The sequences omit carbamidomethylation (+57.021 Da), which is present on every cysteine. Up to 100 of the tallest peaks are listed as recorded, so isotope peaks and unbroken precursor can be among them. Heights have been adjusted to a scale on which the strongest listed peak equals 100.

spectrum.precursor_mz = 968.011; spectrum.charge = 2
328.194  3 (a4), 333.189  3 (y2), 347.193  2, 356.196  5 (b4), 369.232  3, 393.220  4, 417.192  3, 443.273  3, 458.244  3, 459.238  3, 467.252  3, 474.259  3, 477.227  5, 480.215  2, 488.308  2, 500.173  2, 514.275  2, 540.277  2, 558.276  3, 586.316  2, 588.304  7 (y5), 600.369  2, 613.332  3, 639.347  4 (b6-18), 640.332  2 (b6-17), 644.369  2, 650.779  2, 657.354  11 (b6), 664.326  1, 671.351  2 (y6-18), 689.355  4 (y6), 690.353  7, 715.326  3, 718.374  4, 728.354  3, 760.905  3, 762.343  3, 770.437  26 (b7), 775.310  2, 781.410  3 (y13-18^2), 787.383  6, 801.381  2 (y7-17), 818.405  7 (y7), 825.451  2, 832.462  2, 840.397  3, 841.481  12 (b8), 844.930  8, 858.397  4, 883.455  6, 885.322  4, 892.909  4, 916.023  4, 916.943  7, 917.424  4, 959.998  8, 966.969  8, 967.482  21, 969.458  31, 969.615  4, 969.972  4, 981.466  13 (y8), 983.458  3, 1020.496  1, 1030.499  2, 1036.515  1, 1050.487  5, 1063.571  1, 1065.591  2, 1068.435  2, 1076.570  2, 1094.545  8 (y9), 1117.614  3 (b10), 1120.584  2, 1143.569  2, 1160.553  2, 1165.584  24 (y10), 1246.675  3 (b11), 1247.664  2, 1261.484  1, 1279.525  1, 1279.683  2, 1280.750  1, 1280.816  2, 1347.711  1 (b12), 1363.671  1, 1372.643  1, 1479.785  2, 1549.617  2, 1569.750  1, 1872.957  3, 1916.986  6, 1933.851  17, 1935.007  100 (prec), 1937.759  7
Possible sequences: {"VANATK(lac)IALYETPTGWK": "probable, 90%"}
PTMs: lactylation on K6
Explained intensity: 46%
Bonds covered: 9 of 16
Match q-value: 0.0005
Source protein: Phosphoglucomutase-1 (Pgm1, Q9D0F9)
Residues: 344-360
Measured neutral mass: 1934.007 Da
Stretches of unproven order: V1-A4, T5-K6, P13-G15, W16-K17

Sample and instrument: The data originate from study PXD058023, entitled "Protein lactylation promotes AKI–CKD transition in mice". The biological material was derived from Mus musculus. Experimental condition: material: kidney. Protease: trypsin. The peptides were measured on timsTOF Pro. Fragment peaks have been charge-reduced to 1+ wherever their charge could be determined.